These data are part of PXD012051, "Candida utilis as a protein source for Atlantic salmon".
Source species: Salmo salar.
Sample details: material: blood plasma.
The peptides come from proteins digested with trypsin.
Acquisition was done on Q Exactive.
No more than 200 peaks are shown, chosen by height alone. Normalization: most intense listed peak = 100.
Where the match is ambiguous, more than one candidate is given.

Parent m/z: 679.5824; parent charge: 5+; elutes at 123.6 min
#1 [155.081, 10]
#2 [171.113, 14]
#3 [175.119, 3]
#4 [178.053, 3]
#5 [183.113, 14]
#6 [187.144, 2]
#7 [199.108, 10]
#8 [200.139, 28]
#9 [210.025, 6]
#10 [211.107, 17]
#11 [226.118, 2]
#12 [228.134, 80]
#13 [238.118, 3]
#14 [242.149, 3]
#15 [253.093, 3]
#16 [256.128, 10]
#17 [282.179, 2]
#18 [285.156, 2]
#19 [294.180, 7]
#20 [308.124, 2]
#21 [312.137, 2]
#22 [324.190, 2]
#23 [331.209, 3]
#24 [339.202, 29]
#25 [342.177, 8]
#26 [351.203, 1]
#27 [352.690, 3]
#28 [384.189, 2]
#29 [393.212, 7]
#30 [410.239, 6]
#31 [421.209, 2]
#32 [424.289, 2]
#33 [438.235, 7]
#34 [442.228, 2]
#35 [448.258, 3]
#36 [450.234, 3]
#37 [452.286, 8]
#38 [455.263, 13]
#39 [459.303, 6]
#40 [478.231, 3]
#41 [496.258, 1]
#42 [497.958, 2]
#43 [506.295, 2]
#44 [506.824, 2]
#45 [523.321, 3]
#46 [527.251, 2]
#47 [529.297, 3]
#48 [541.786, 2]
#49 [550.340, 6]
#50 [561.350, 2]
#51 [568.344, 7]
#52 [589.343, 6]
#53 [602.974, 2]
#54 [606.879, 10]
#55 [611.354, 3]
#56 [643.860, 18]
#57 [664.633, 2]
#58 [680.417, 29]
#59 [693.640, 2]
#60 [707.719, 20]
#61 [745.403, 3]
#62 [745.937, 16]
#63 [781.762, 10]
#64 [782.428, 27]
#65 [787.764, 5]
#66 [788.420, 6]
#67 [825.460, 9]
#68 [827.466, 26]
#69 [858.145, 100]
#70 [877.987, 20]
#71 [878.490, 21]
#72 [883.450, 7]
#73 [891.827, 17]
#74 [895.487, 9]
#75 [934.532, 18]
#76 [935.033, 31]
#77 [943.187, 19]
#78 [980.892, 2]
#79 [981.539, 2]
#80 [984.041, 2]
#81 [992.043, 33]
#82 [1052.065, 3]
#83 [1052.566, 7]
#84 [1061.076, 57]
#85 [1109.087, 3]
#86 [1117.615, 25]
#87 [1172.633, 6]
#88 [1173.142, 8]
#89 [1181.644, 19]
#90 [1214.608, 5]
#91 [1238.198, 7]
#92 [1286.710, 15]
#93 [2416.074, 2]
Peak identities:
175.119 → y1
331.209 → y3
459.303 → y4
506.824 → y9++
550.340 → y10++
606.879 → y11++
745.937 → y13++
827.466 → y14++
877.987 → y15++
934.532 → y16++
992.043 → y17++
787.764 → y20+++
825.460 → y21+++
228.134 → b2
455.263 → b4
568.344 → b5
1052.065 → y18-NH3++
1172.633 → y20-NH3++
211.107 → b2-NH3
324.190 → b3-NH3
438.235 → b4-NH3
200.139 → a2
238.118 → int GPT-H2O
256.128 → int GPT
285.156 → int NLG
339.202 → int PIQ
342.177 → int NLN
452.286 → int PIQI
589.343 → int PIQIH
878.490 → y15++ 13C
935.033 → y16++ 13C
1052.566 → y18-NH3++ 13C
1173.142 → y20-NH3++ 13C
Sequence: INLNLGPTPIQIHDLTYMFLSRGQLVKVGR (99%)
PTMs: none
Formula: C154H253N43O41S
Error: +0.0 ppm
Matched intensity: 45%
Cleavages seen: 16 of 29
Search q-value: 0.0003
Residues whose order the peaks leave open: I1-N2, L3-N4, G6-P9, Q11-H13, M18-F19, R22-V26, V28-G29